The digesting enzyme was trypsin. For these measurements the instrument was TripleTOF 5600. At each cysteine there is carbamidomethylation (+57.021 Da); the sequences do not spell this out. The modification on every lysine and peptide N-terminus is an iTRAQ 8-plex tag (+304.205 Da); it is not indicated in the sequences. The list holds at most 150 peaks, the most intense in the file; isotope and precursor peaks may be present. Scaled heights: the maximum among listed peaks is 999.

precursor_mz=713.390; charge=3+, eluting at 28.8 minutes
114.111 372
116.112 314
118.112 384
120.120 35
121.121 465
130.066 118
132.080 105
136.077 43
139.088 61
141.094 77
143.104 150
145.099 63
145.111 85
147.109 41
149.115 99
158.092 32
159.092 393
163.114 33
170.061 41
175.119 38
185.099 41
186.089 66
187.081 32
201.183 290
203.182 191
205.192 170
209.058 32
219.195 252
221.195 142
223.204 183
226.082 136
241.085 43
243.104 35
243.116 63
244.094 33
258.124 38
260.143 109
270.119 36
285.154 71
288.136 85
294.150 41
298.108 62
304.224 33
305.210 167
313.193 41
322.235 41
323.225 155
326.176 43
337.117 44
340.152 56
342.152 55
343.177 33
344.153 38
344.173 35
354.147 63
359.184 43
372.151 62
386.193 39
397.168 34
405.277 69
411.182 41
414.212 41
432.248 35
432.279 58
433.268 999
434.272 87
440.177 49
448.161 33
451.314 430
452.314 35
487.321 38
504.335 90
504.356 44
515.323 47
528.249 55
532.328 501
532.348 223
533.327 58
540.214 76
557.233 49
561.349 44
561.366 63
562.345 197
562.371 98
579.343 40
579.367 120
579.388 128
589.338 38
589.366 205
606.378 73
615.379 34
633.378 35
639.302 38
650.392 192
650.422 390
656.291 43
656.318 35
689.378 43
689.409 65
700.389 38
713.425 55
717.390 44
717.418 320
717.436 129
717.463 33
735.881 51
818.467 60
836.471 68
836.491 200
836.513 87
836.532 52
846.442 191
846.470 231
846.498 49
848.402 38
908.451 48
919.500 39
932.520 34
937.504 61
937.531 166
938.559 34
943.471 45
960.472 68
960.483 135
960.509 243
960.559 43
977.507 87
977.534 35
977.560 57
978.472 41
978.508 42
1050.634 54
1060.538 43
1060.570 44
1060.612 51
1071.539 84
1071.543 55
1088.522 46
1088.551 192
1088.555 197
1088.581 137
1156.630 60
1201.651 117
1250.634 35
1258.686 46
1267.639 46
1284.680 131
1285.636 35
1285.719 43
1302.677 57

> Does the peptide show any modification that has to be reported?
No reportable modification.

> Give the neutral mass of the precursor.
That works out to 2137.148 Da: (m/z − 1.00728) × 3.

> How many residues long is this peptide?
Residues: 13.

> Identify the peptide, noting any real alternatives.
QVGQENQLTWAQK [0.99]

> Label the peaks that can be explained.
114.111 → reporter
116.112 → reporter
118.112 → reporter
120.120 → reporter
121.121 → reporter
158.092 → internal GQ-CO
159.092 → imm. W
186.089 → internal GQ
226.082 → internal EN-H2O
244.094 → internal EN
258.124 → internal WA
285.154 → internal VGQ
288.136 → internal TW
305.210 → whole tag
372.151 → internal QEN
405.277 → a1
433.268 → b1
434.272 → b1 isotope
451.314 → y1
452.314 → y1 isotope
504.335 → a2
515.323 → b2-NH3
532.348 → b2
561.366 → a3
562.345 → y2-NH3
579.367 → y2
589.366 → b3
633.378 → y3-NH3
650.422 → y3
700.389 → b4-NH3
717.418 → b4
818.467 → a5
836.491 → y4
846.470 → b5
937.531 → y5
943.471 → b6-NH3
960.509 → b6
1050.634 → y6
1060.570 → a7
1071.539 → b7-NH3
1088.555 → b7
1201.651 → b8
1284.680 → b9-H2O
1302.677 → b9

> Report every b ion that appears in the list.
b1, b2, b3, b4, b5, b6, b7, b8 and b9.